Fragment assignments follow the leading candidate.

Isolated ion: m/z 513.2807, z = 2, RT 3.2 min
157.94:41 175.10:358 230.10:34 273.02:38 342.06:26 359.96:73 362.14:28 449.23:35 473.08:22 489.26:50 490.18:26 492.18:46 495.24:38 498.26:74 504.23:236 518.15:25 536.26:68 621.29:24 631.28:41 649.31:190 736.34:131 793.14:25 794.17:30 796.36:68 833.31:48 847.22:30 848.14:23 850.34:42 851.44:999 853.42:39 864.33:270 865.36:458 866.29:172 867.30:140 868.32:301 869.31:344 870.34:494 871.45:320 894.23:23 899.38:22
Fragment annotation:
| m/z | ion |
|---|---|
| 175.10 | y1 |
| 273.02 | y2-NH3 |
| 362.14 | b1 |
| 449.23 | b2 |
| 504.23 | precursor-H2O++ |
| 536.26 | b3 |
| 631.28 | b4-H2O |
| 649.31 | b4 |
| 736.34 | b5 |
| 833.31 | b6-H2O |
| 851.44 | b6 |
What it could be:
* [iTRAQ8plex]-GSSLSDR	secure
Mods: an iTRAQ 8-plex tag on the N-terminus | Elemental formula: C34[13C]7H72N13[15N]O16 | Monoisotopic mass: 1024.5456 Da | Precursor error: +1.2 ppm | Backbone bonds with an ion: 6 of 6 | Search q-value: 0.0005 | Protein match: Proliferating cell nuclear antigen (POL30, P15873) | Residues: 218-224 | Observed mass: 1024.547 Da

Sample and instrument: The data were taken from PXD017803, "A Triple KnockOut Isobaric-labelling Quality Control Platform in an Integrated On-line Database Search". Origin (species): Saccharomyces cerevisiae. The digestion used trypsin. Ion dissociation was performed by CID. The fragment scans are low resolution (about ±0.5 m/z).